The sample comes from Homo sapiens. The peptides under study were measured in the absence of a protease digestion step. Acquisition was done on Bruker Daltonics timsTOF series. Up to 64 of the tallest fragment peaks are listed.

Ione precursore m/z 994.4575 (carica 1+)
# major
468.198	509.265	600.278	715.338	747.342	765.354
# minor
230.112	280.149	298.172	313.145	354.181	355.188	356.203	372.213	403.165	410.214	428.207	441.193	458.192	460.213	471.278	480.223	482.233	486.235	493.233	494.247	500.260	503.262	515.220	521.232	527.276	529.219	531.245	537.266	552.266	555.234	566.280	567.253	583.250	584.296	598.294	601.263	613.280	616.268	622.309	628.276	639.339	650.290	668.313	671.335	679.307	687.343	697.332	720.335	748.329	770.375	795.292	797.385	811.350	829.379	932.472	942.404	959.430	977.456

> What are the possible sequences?
TQPTVGMNF, probability 0.99

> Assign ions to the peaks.
y5 (567.253); y6 (668.313); y7 (765.354); b2 (230.112); b4 (428.207); b5 (527.276); b6 (584.296); b7 (715.338); b8 (829.379); y6-H2O (650.290); y7-H2O (747.342); y7-NH3 (748.329); b5-H2O (509.265); b6-H2O (566.280); b7-H2O (697.332); a7 (687.343); int(PTV) (298.172); int(PTVGM) (486.235); int(PTVGMN) (600.278)

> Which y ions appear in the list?
y5, y6 and y7.

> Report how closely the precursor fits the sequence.
The m/z calculates to 994.4662, so the error is -8.8 ppm.

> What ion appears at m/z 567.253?
The annotation at m/z 567.253 is y5, which stands for the last 5 residues (VGMNF), charge 1+.